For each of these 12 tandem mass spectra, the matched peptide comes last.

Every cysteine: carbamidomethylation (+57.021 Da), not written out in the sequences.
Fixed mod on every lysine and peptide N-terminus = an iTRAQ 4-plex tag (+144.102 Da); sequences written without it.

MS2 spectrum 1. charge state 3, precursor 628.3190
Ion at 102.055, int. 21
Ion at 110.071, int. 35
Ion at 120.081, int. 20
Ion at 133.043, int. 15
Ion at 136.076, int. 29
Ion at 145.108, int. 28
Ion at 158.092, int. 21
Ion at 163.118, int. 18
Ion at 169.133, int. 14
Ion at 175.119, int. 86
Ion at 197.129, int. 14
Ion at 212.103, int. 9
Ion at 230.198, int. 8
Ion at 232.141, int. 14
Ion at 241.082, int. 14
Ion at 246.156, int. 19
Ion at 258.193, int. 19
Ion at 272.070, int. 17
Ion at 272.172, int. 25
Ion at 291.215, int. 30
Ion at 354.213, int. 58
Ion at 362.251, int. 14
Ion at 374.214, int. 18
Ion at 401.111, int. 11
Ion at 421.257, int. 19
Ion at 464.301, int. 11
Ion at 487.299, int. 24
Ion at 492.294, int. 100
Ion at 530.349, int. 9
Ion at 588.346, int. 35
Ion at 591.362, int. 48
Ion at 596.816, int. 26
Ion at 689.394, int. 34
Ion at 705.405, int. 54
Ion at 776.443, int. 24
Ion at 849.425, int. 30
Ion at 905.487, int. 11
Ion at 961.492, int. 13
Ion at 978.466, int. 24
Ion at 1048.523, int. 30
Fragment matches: 175.12 y1+ +R, 246.16 y2+ +A, 374.21 y3+ +Q, 487.30 y4+ +L, 588.35 y5+ +T, 689.39 y6+ +T, 849.43 y7+ +C, 978.47 y8+ +E, 258.19 b1+ +L, 421.26 b2+ +Y, 492.29 b3+ +A, 591.36 b4+ +V, 705.41 b5+ +N, 776.44 b6+ +A, 905.49 b7+ +E, 158.09 y1-NH3+, 230.20 a1+, 464.30 a3+, 102.06 Imm-E, 133.04 Imm-C(cam), 136.08 Imm-Y, 145.11 cleaved tag
Match: LYAVNAEECTTLQAR (99%)
Chemical formula: C77[13C]3H131N22[15N]O27S
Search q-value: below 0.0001
Source protein: Enoyl-CoA delta isomerase 2 (Eci2, Q9WUR2)
Protein positions: 357-371
Stretches of unproven order: none

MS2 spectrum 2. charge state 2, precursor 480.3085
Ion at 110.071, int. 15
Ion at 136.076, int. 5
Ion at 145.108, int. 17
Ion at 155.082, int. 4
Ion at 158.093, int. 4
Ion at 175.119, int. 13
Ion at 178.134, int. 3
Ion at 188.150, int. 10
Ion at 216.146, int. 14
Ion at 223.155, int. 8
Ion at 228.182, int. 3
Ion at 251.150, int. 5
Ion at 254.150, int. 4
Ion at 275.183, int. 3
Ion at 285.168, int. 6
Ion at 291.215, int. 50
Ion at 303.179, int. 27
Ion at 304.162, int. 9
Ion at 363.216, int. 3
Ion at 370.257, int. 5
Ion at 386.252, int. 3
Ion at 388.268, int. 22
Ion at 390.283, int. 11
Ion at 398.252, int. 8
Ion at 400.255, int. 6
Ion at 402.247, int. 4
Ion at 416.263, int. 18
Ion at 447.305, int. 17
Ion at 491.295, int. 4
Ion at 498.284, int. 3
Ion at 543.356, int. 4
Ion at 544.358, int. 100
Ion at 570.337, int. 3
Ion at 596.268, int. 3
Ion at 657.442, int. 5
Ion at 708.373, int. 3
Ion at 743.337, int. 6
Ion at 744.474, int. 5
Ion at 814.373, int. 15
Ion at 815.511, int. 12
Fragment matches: 291.22 y1+ +K, 390.28 y2+ +V, 447.31 y3+ +G, 544.36 y4+ +P, 657.44 y5+ +L, 744.47 y6+ +S, 216.15 b1+ +A, 303.18 b2+ +S, 416.26 b3+ +L, 570.34 b5+ +PG, 285.17 b2-H2O+, 398.25 b3-H2O+, 188.15 a1+, 275.18 a2+, 388.27 a3+, 155.08 internal-PG, 254.15 internal-PGV, 145.11 cleaved tag
Match: ASLPGVK (99%)
Chemical formula: C38[13C]6H78N10[15N]2O11
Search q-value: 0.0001
Source protein: Elongation factor 1-beta (Eef1b, O70251)
Protein positions: 67-73
Stretches of unproven order: none

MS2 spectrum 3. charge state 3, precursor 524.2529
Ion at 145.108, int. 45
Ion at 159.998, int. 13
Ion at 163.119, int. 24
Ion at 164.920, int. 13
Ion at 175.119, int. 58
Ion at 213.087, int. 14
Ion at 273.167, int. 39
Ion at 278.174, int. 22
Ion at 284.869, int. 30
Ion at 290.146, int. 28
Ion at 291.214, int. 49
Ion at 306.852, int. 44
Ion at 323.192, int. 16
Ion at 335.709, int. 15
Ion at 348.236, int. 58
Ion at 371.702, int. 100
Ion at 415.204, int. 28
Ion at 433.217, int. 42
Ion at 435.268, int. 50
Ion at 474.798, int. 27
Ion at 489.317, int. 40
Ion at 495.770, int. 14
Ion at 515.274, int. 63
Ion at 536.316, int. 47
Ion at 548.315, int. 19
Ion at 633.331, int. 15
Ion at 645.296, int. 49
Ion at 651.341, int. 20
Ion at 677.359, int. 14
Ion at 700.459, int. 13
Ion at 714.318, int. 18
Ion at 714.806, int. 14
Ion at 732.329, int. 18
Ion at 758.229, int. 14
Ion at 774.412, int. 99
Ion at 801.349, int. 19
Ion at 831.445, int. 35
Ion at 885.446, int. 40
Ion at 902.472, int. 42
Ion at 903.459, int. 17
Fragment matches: 291.21 y1+ +K, 348.24 y2+ +G, 435.27 y3+ +S, 536.32 y4+ +T, 651.34 y5+ +D, 433.22 b3+ +SNS, 645.30 b5+ +PD, 732.33 b6+ +S, 633.33 y5-H2O+, 415.20 b3-H2O+, 714.32 b6-H2O+, 801.35 b7-H2O+, 145.11 cleaved tag
Match: SNSPDSSTDTSGK (99%)
Chemical formula: C56[13C]6H103N17[15N]2O28
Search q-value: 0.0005
Source protein: Poly(A) RNA polymerase, mitochondrial (Mtpap, Q9D0D3)
Protein positions: 566-578
Stretches of unproven order: S1-S3, P4-D5, S7-T8

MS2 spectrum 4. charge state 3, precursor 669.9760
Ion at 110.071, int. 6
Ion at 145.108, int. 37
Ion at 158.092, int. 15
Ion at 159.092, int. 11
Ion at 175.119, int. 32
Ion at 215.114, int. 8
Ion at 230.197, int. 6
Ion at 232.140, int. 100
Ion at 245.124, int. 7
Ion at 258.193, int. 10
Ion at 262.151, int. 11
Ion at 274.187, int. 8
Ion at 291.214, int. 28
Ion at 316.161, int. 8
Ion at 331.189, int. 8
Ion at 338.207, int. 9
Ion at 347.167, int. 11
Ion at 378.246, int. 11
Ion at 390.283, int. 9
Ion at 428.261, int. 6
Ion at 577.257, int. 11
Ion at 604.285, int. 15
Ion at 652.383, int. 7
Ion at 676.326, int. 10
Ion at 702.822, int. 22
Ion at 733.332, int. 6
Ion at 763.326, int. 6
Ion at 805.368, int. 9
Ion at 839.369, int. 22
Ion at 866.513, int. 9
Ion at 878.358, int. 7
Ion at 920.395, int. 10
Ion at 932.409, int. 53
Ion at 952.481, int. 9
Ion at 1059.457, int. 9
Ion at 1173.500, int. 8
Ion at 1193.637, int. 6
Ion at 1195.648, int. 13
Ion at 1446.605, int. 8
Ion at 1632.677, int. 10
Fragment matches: 175.12 y1+ +R, 232.14 y2+ +G, 347.17 y3+ +D, 577.26 y5+ +TE, 676.33 y6+ +V, 805.37 y7+ +E, 920.40 y8+ +D, 702.82 y12++, 839.37 y15++ +ASD, 331.19 b1+ +W, 604.29 b4+ +ASD, 733.33 b5+ +E, 158.09 y1-NH3+, 215.11 y2-NH3+, 159.09 Imm-W, 145.11 cleaved tag
Match: WASDEQARDEVTEDGR (99%)
Chemical formula: C79[13C]3H126N25[15N]O33
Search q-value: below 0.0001
Source protein: Testis-expressed protein 54 (Tex54, G3UW99)
Protein positions: 10-25
Stretches of unproven order: A2-D4, Q6-R8, T12-E13

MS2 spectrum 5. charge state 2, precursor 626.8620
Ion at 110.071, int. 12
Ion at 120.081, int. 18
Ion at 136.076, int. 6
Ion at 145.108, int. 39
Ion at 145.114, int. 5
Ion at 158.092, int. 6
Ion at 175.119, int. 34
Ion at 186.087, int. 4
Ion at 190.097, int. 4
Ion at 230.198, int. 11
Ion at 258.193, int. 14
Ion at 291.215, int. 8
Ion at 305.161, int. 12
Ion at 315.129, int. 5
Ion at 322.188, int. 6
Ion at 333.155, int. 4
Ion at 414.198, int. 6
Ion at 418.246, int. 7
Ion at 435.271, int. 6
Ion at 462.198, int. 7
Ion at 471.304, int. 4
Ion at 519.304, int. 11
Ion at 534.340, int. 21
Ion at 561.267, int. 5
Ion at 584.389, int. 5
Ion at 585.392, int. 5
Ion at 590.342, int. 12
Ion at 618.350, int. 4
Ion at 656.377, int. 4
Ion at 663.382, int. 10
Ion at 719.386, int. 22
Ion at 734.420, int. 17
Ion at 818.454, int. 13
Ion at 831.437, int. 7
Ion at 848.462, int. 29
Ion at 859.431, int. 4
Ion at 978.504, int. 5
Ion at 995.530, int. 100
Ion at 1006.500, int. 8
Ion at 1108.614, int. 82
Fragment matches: 175.12 y1+ +R, 322.19 y2+ +F, 435.27 y3+ +L, 534.34 y4+ +V, 663.38 y5+ +E, 734.42 y6+ +A, 848.46 y7+ +N, 995.53 y8+ +F, 258.19 b1+ +I, 519.30 b3+ +FN, 590.34 b4+ +A, 719.39 b5+ +E, 818.45 b6+ +V, 158.09 y1-NH3+, 305.16 y2-NH3+, 418.25 y3-NH3+, 831.44 y7-NH3+, 978.50 y8-NH3+, 230.20 a1+, 618.35 precursor-NH3++, 186.09 internal-NA, 315.13 internal-NAE, 333.16 internal-FNA, 414.20 internal-NAEV, 462.20 internal-FNAE, 120.08 Imm-F, 145.11 cleaved tag
Match: IFNAEVLFR (99%)
Chemical formula: C57[13C]3H93N14[15N]O14
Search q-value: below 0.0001
Source protein: Developmentally-regulated GTP-binding protein 2 (Drg2, Q9QXB9)
Protein positions: 212-220
Stretches of unproven order: none

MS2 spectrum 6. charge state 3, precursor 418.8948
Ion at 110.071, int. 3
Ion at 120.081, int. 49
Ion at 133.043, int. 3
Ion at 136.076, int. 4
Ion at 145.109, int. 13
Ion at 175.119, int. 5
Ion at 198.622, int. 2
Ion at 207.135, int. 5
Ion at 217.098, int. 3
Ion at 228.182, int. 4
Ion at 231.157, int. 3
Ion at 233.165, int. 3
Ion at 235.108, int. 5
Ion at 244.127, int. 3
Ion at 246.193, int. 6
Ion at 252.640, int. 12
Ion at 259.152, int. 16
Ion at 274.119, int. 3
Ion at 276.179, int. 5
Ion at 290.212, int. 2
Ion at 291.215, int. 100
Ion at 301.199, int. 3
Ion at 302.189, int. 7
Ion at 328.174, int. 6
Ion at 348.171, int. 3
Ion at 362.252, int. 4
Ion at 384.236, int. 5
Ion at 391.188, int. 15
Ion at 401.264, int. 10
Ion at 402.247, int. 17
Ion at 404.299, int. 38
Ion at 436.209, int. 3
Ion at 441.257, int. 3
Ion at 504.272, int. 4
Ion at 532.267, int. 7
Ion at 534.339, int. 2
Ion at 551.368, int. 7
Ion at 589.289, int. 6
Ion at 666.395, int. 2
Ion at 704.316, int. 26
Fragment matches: 291.22 y1+ +K, 404.30 y2+ +L, 551.37 y3+ +F, 666.40 y4+ +D, 259.15 b1+ +N, 532.27 b3+ +CI, 589.29 b4+ +G, 704.32 b5+ +D, 534.34 y3-NH3+, 231.16 a1+, 391.19 a2+, 504.27 a3+, 120.08 Imm-F, 133.04 Imm-C(cam), 145.11 cleaved tag
Match: NCIGDFLK (99%)
Chemical formula: C50[13C]6H91N13[15N]2O15S
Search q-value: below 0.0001
Source protein: Cullin-associated NEDD8-dissociated protein 1 (Cand1, Q6ZQ38)
Protein positions: 1006-1013
Stretches of unproven order: C2-I3

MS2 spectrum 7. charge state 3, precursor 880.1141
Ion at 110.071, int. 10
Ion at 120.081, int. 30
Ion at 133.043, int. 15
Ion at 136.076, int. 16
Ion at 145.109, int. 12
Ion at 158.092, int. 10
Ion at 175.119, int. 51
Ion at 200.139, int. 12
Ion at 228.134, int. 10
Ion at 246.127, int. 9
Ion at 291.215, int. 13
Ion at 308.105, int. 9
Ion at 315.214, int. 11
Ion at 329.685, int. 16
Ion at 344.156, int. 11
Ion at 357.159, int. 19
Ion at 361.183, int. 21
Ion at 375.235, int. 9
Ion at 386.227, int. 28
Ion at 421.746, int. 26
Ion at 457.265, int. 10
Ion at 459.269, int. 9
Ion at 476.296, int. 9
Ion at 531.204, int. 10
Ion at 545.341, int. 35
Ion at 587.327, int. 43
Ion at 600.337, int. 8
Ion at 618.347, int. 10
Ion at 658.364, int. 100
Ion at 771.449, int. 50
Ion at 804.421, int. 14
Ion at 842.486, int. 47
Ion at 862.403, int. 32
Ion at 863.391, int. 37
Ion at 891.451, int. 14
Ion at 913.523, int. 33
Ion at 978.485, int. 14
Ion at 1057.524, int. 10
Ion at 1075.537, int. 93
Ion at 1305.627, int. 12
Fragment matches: 175.12 y1+ +R, 375.24 y3+ +SI, 545.34 y5+ +VA, 804.42 y8+ +GSD, 891.45 y9+ +S, 978.49 y10+ +S, 1075.54 y11+ +P, 1305.63 y13+ +TE, 315.21 b2+ +VA, 459.27 b4+ +SG, 587.33 b5+ +Q, 658.36 b6+ +A, 771.45 b7+ +L, 842.49 b8+ +A, 913.52 b9+ +A, 158.09 y1-NH3+, 1057.52 y11-H2O+, 308.11 internal-FC, 344.16 internal-ASGQ, 531.20 internal-PSSGSD, 120.08 Imm-F, 133.04 Imm-C(cam), 145.11 cleaved tag
Match: VASGQALAAFCLTEPSSGSDVASIR (99%)
Chemical formula: C109[13C]3H184N31[15N]O39S
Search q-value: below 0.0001
Source protein: Very long-chain specific acyl-CoA dehydrogenase, mitochondrial (Acadvl, P50544)
Protein positions: 206-230
Stretches of unproven order: V1-A2, S3-G4, F10-L12, T13-E14, G18-D20, V21-A22, S23-I24

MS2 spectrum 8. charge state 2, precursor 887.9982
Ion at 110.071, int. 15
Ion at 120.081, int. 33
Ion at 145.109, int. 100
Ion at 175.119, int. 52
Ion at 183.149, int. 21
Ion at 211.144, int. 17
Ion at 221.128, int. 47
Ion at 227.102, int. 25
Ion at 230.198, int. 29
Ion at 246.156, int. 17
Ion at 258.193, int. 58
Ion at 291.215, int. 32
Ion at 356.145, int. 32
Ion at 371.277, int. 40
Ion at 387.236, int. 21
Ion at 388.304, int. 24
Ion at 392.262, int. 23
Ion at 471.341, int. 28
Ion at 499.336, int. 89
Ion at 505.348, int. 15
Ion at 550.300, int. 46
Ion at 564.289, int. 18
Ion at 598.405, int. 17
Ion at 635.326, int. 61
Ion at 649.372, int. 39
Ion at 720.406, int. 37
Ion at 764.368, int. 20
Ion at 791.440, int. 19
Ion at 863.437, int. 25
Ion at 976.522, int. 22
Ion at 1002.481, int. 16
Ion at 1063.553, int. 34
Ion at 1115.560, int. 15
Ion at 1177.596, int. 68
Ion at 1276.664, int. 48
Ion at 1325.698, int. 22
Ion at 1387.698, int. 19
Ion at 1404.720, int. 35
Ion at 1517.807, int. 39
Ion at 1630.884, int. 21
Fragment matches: 175.12 y1+ +R, 246.16 y2+ +A, 564.29 y5+ +FGN, 635.33 y6+ +A, 764.37 y7+ +E, 863.44 y8+ +V, 976.52 y9+ +L, 1063.55 y10+ +S, 1177.60 y11+ +N, 1276.66 y12+ +V, 1404.72 y13+ +Q, 1517.81 y14+ +L, 258.19 b1+ +I, 371.28 b2+ +L, 499.34 b3+ +Q, 598.41 b4+ +V, 1387.70 y13-NH3+, 230.20 a1+, 471.34 a3+, 120.08 Imm-F, 145.11 cleaved tag
Match: ILQVNSLVEAFGNAR (99%)
Chemical formula: C76[13C]3H131N22[15N]O23
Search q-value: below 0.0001
Source protein: Myosin-IIIb (Myo3b, Q1EG27)
Protein positions: 456-470
Stretches of unproven order: F11-N13

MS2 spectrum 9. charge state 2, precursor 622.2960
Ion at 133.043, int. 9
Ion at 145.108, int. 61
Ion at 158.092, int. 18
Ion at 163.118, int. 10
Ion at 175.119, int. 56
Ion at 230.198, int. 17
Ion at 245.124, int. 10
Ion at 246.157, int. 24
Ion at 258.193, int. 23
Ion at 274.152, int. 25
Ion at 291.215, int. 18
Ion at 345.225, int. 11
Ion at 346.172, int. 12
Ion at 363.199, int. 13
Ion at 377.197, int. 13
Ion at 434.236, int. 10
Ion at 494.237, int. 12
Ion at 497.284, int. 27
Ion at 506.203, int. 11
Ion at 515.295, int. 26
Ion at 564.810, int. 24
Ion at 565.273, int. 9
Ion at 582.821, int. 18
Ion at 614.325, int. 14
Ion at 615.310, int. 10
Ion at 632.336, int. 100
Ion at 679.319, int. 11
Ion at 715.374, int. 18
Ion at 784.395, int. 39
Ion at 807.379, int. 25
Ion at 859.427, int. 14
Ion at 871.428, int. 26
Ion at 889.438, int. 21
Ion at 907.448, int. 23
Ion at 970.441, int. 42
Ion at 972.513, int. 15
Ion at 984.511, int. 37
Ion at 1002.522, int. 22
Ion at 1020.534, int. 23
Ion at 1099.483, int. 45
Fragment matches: 175.12 y1+ +R, 363.20 y3+ +ST, 679.32 y6+ +GVC, 807.38 y8+ +GA, 970.44 y9+ +Y, 274.15 b1+ +E, 494.24 b3+ +YG, 565.27 b4+ +A, 158.09 y1-NH3+, 346.17 y3-NH3+, 506.20 y4-NH3+, 246.16 a1+, 133.04 Imm-C(cam), 145.11 cleaved tag
Match: EYGAGVCSTR (99%)
Chemical formula: C48[13C]3H82N15[15N]O18S
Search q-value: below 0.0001
Source protein: Serine palmitoyltransferase 2 (Sptlc2, P97363)
Protein positions: 196-205
Stretches of unproven order: G5-C7, S8-T9

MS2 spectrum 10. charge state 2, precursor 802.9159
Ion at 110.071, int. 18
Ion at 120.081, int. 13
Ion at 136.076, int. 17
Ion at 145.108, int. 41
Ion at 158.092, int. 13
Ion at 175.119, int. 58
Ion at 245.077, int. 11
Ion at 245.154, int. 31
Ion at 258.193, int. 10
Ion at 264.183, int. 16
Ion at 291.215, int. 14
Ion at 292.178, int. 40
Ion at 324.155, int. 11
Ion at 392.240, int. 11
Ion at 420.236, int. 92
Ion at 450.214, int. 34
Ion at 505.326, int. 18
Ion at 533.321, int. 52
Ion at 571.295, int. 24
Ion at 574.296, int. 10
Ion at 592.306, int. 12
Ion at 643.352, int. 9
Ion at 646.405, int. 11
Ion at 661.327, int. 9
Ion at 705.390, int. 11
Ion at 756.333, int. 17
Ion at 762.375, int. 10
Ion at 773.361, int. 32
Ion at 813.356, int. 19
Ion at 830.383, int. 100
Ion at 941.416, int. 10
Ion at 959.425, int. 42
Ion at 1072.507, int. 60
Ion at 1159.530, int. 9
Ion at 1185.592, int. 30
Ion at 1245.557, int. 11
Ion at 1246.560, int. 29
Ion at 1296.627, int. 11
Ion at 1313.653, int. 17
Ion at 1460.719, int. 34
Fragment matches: 175.12 y1+ +R, 450.21 y4+ +SMG, 773.36 y7+ +PPE, 830.38 y8+ +G, 959.43 y9+ +E, 1072.51 y10+ +L, 1185.59 y11+ +I, 1313.65 y12+ +Q, 292.18 b1+ +F, 420.24 b2+ +Q, 533.32 b3+ +I, 646.41 b4+ +L, 158.09 y1-NH3+, 756.33 y7-NH3+, 813.36 y8-NH3+, 941.42 y9-H2O+, 1296.63 y12-NH3+, 264.18 a1+, 392.24 a2+, 505.33 a3+, 324.16 internal-PPE, 120.08 Imm-F, 145.11 cleaved tag
Match: FQILEGPPESMGR (99%)
Chemical formula: C68[13C]3H113N18[15N]O21S
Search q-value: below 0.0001
Source protein: Rab GDP dissociation inhibitor alpha (Gdi1, P50396)
Protein positions: 56-68
Stretches of unproven order: P7-E9, S10-G12

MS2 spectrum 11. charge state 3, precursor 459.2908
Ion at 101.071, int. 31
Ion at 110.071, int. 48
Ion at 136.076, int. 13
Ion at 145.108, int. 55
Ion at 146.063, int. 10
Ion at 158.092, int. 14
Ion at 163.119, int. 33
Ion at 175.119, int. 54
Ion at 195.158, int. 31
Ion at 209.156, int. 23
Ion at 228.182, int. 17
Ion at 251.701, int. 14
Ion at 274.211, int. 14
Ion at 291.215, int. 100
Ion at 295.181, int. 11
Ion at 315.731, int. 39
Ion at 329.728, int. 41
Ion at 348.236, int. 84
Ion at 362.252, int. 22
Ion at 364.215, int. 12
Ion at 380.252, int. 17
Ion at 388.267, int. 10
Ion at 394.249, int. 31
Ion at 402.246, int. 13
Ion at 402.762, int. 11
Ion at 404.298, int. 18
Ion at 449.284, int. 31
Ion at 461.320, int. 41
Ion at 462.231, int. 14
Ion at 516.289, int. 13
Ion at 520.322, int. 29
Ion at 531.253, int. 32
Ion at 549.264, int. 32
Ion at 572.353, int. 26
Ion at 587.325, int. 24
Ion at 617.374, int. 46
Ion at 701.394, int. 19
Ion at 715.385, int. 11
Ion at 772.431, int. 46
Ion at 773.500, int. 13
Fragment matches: 291.22 y1+ +K, 348.24 y2+ +G, 461.32 y3+ +L, 209.16 b1++ +K, 329.73 b3++ +LQ, 394.25 b4++ +E, 572.35 y4-NH3+, 701.39 y5-NH3+, 101.07 Imm-Q, 145.11 cleaved tag
Match: KLQEQLGK (99%)
Chemical formula: C53[13C]9H110N15[15N]3O16
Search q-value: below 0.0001
Source protein: Ribosome-binding protein 1 (Rrbp1, Q99PL5)
Protein positions: 1585-1592
Stretches of unproven order: L2-Q3

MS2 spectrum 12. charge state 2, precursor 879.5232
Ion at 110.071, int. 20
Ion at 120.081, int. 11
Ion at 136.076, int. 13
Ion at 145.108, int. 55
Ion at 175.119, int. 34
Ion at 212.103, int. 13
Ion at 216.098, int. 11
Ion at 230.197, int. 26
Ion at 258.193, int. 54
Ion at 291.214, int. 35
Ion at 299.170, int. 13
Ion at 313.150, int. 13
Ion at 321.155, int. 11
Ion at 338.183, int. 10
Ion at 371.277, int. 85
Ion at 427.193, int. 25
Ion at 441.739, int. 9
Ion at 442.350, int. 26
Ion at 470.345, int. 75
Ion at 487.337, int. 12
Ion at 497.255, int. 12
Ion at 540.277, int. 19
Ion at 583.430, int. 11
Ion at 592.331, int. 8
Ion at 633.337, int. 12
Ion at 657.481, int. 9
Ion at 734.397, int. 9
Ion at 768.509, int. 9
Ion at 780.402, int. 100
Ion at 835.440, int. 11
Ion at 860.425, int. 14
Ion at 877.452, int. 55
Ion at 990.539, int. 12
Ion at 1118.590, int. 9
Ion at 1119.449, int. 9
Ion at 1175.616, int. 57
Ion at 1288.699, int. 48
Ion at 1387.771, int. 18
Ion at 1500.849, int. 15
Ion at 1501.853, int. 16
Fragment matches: 175.12 y1+ +R, 338.18 y2+ +Y, 780.40 y6+, 877.45 y7+ +P, 990.54 y8+ +I, 1118.59 y9+ +Q, 1175.62 y10+ +G, 1288.70 y11+ +L, 1387.77 y12+ +V, 1500.85 y13+ +L, 258.19 b1+ +I, 371.28 b2+ +L, 470.35 b3+ +V, 583.43 b4+ +L, 768.51 b6+ +GQ, 321.16 y2-NH3+, 860.43 y7-NH3+, 230.20 a1+, 442.35 a3+, 212.10 internal-PN, 216.10 internal-NT, 299.17 internal-LGQ, 313.15 internal-PNT, 427.19 internal-PNTN, 540.28 internal-PNTNI, 136.08 Imm-Y, 145.11 cleaved tag, 1501.85 y13+ iso1
Match: ILVLGQIPNTNIYR (99%)
Chemical formula: C78[13C]3H136N21[15N]O21
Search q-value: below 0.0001
Source protein: Testis anion transporter 1 (Slc26a8, Q8R0C3)
Protein positions: 524-537
Stretches of unproven order: N9-I12

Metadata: The analysed material came from Mus musculus. Conditions of this sample: material: sperm; itraq mix: Cmtm4 knockout and wild type. The digestion used trypsin. Acquisition instrument: Q Exactive.